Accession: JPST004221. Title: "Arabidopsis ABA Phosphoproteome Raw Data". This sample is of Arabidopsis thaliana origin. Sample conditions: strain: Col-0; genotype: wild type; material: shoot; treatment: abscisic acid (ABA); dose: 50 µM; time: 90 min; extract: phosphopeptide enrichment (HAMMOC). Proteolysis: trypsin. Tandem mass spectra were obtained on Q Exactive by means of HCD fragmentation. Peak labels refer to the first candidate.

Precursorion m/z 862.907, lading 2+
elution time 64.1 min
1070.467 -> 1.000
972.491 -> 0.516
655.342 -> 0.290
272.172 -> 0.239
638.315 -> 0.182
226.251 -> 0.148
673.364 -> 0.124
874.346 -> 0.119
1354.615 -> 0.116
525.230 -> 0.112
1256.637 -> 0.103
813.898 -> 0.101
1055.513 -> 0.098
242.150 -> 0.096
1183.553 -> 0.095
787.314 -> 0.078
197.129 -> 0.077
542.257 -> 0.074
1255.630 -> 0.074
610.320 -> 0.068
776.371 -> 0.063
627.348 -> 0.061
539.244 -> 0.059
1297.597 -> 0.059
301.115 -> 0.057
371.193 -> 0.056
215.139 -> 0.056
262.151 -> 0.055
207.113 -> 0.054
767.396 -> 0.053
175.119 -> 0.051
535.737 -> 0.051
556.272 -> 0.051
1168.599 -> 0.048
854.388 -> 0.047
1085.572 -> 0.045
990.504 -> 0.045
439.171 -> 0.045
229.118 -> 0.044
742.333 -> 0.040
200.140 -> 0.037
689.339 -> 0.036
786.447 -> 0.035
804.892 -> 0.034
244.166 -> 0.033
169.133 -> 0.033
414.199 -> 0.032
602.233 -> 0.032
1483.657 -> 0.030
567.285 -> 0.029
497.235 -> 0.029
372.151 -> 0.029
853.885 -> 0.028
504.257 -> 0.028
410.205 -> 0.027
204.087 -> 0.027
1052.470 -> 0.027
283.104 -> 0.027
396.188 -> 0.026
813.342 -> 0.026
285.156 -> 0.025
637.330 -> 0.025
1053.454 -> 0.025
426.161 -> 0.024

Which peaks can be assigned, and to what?
- 169.13: internal-PV-CO
- 175.12: y1
- 197.13: internal-PV
- 229.12: internal-VE
- 242.15: b3
- 272.17: y2
- 283.10: internal-EGN-H2O
- 285.16: internal-GNL
- 301.12: internal-EGN
- 371.19: b4
- 410.21: b5-H2O
- 414.20: internal-EGNL
- 439.17: y3
- 504.26: y4-H3PO4
- 525.23: b6-NH3
- 535.74: y9²⁺
- 542.26: b6
- 602.23: y4
- 627.35: a7
- 637.33: b7-H2O
- 638.32: b7-NH3
- 655.34: b7
- 689.34: y6-H3PO4
- 742.33: y13²⁺
- 776.37: y7-H3PO4
- 787.31: y6
- 854.39: precursor-NH3²⁺
- 874.35: y7
- 972.49: y9-H3PO4
- 1070.47: y9
- 1085.57: y10-H3PO4
- 1183.55: y10
- 1256.64: y12-H3PO4
- 1297.60: y11
- 1354.62: y12
- 1483.66: y13

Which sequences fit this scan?
AAVEGNLPVSGQYS[Phospho]PR (high, 99%)

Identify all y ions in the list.
y1, y2, y3, y4, y6, y7, y9, y10, y11, y12 and y13.

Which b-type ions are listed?
b3, b4, b6 and b7.